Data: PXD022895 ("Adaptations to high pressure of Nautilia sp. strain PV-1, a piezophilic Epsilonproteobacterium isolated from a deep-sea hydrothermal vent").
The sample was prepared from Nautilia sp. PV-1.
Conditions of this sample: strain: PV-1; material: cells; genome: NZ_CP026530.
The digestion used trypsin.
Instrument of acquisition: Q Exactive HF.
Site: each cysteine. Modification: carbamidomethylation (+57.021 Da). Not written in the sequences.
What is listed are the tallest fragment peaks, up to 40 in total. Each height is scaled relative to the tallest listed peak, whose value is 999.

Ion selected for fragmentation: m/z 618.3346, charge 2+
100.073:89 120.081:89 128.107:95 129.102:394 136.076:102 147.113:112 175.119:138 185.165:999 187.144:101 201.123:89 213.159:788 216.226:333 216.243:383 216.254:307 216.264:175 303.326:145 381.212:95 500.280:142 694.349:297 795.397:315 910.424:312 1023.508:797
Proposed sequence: IVLDTANGAAYK [firm, 99%]
Chemical formula: C55H90N14O18 | Calculated monoisotopic mass: 1234.6558 Da
Peak assignments: a2 185.165, y10 1023.508, b2 213.159, y1-H2O 129.102, y8 795.397, y9 910.424, y7 694.349, y1 147.113, Y immonium 136.076, y3 381.212